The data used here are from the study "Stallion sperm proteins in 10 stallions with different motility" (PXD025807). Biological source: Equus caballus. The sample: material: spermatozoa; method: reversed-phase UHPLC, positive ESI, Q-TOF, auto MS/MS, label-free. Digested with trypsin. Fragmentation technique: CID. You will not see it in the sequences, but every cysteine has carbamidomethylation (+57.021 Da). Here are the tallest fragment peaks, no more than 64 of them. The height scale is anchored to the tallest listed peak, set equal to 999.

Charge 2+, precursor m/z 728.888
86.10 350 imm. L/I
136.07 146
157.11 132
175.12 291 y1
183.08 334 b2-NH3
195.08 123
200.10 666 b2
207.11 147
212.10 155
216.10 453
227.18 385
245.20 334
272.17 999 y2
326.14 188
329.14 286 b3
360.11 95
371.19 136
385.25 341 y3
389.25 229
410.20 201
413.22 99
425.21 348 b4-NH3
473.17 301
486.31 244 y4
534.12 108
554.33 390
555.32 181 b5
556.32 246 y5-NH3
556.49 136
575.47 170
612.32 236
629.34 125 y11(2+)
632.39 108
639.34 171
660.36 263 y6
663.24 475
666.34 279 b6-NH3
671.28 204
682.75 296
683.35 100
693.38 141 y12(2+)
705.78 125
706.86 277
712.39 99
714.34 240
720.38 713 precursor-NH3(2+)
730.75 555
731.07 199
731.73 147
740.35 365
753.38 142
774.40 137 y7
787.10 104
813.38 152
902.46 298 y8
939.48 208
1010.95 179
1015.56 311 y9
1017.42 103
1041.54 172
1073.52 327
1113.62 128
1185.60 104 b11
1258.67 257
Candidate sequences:
1) AQELLQNSSTLPR [0.99]
Modified residues: none
Theoretical neutral mass: 1455.7682 Da
Share of listed intensity explained: 42%
Order not fixed by the main ion series: none